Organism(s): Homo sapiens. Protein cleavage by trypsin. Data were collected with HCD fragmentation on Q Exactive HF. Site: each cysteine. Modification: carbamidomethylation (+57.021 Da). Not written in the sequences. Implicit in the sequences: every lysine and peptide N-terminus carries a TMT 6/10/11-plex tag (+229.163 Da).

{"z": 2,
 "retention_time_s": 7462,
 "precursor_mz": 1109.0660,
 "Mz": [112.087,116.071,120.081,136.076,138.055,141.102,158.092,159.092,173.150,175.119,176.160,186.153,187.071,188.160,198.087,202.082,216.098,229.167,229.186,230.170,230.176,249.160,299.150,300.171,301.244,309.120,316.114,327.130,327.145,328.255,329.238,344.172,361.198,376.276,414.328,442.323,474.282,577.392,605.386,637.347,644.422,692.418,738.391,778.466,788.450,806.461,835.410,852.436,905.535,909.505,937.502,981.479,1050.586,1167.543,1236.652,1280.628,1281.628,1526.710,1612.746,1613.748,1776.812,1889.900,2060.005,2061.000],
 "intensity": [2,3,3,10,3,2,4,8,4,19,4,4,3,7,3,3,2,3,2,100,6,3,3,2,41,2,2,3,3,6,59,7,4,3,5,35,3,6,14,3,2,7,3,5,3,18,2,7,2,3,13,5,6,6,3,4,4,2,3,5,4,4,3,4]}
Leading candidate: VLYSNMLGEENTYLWR (confidence 99%)
Modified residues: only the fixed ones
Theoretical neutral mass: 2216.1139 Da
Intensity explained: 84%
Bonds covered: 14 of 15
From protein: Solute carrier family 25 member 3 (SLC25A3, Q00325)
Position in protein: 146-161
Protein's organism: Homo sapiens
Observed mass: 2216.117 Da
Order taken from the database: G8-E9
Assignments:
- 112.087: imm. R-NH3
- 136.076: imm. Y
- 158.092: y1-NH3
- 159.092: imm. W
- 175.119: y1
- 187.071: int. GE
- 198.087: int. NT-H2O
- 202.082: int. SN
- 216.098: int. NT
- 230.170: intact tag
- 300.171: int. LW
- 301.244: a1
- 316.114: int. GEE
- 329.238: b1
- 344.172: y2-NH3
- 361.198: y2
- 414.328: a2
- 442.323: b2
- 474.282: y3
- 577.392: a3
- 605.386: b3
- 637.347: y4
- 692.418: b4
- 738.391: y5
- 778.466: a5
- 788.450: b5-H2O
- 806.461: b5
- 835.410: y6-NH3
- 852.436: y6
- 909.505: a6
- 937.502: b6
- 981.479: y7
- 1050.586: b7
- 1167.543: y9
- 1236.652: b9
- 1280.628: y10
- 1281.628: y10 isotope
- 1612.746: y13
- 1613.748: y13 isotope